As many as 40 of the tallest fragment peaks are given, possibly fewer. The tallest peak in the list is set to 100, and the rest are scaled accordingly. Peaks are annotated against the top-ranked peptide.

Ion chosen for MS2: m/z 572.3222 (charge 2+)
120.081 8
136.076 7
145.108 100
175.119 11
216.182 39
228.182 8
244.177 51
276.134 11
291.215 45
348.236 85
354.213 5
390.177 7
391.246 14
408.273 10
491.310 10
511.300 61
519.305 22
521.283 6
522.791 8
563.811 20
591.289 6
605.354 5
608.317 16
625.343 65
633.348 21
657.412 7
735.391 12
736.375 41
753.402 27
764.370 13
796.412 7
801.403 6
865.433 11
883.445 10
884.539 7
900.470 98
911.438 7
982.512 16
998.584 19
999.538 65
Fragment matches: y1 +K[iTRAQ4plex] at 291.215, y2 +G at 348.236, y3 +Y at 511.300, y4 +N at 625.343, y5 +Q at 753.402, y6 +F at 900.470, b1 +[iTRAQ4plex]-V at 244.177, b2 +F at 391.246, b3 +Q at 519.305, b4 +N at 633.348, b5 +Y at 796.412, y4-NH3 at 608.317, y5-NH3 at 736.375, y6-NH3 at 883.445, a1 at 216.182, a3 at 491.310, a4 at 605.354, parent-NH3++ at 563.811, internal FQ at 276.134, internal FQN at 390.177, immonium F at 120.081, immonium Y at 136.076, tag ion at 145.108
Likeliest peptide: [iTRAQ4plex]-VFQNYGK[iTRAQ4plex] 99%
Modifications: an iTRAQ 4-plex tag on the N-terminus and an iTRAQ 4-plex tag on K7; Formula: C48[13C]6H82N12[15N]2O13; Error: -2.6 ppm; Intensity explained: 78%; Cleavages seen: 6 of 6; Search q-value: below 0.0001; Residues whose order the peaks leave open: none

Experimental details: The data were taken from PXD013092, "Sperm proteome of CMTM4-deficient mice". The sample under study is from Mus musculus. Recorded for this sample: material: sperm; itraq mix: Cmtm4 knockout and wild type. Enzyme used for proteolysis: trypsin. Data acquired on Q Exactive.